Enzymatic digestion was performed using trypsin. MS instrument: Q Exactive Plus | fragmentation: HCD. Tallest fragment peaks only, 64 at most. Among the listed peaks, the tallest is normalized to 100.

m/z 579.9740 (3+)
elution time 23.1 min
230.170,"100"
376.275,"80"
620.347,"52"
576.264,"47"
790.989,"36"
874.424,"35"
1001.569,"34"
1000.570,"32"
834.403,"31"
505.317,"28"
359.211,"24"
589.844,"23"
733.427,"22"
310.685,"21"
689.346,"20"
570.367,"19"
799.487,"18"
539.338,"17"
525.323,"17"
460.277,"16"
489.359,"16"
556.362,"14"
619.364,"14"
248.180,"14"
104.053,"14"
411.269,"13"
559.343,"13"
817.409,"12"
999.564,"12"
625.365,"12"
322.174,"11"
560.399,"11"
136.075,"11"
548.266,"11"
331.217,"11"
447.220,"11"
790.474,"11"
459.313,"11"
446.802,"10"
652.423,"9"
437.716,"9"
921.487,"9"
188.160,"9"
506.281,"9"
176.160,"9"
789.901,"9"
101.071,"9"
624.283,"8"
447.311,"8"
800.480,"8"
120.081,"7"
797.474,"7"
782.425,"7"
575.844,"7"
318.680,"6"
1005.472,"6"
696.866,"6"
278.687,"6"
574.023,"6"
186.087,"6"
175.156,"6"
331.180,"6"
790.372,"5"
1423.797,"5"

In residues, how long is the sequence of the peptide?
Its length is 11 residues.

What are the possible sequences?
(+229.16)-GC(+57.02)EIQGMLDEK(+229.16) - 90%; or (+229.16)-MVVC(+57.02)DLGNPM(+15.99)K(+229.16) - 5%
The evidence is split between these peptides.

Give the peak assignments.
- 376.275: y1
- 505.317: y2
- 620.347: y3
- 733.427: y4
- 921.487: y6
- 447.220: b2
- 576.264: b3
- 689.346: b4
- 817.409: b5
- 874.424: b6
- 1005.472: b7
- 548.266: a3
- 101.071: imm. Q
- 104.053: imm. M
- 230.170: intact tag